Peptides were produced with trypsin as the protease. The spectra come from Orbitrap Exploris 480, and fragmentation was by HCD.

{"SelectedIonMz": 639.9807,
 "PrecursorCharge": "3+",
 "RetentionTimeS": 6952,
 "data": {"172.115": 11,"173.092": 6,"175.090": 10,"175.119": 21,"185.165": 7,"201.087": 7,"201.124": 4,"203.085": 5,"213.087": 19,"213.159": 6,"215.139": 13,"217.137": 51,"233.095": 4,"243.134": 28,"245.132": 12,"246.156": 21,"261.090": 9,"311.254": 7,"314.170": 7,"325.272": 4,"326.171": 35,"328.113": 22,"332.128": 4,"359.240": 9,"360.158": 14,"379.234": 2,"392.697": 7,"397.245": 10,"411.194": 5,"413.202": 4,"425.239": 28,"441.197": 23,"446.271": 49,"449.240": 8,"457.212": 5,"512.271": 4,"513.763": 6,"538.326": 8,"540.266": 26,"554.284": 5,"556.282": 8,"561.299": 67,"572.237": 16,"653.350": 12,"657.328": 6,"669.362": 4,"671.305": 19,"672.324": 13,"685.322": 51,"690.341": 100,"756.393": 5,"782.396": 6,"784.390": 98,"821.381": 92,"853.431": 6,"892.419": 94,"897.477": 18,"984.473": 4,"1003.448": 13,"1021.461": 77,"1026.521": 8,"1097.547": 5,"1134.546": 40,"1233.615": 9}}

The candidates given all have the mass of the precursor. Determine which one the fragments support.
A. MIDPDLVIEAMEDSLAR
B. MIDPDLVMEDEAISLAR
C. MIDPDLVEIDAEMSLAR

Option A.

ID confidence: near certain
Peak assignments: {"int EA-CO": 173.092, "int AM-CO": 175.090, "y1": 175.119, "int LV-CO": 185.165, "int EA": 201.087, "int SL": 201.124, "int AM": 203.085, "int DP": 213.087, "int LV": 213.159, "int IE-CO": 215.139, "a2": 217.137, "int ME-CO": 233.095, "int IE": 243.134, "b2": 245.132, "y2": 246.156, "int ME": 261.090, "int IEA": 314.170, "int IDP": 326.171, "int DPD": 328.113, "int EAM": 332.128, "y3": 359.240, "b3": 360.158, "y7 2+": 411.194, "int PDLV": 425.239, "int IDPD": 441.197, "y4": 446.271, "b4": 457.212, "int PDLVI": 538.326, "y5": 561.299, "b5": 572.237, "a6": 657.328, "y6-H2O": 672.324, "b6": 685.322, "y6": 690.341, "a7": 756.393, "b7": 784.390, "y7": 821.381, "y8": 892.419, "b8": 897.477, "y9-H2O": 1003.448, "y9": 1021.461, "b9": 1026.521, "b10": 1097.547, "y10": 1134.546, "y11": 1233.615}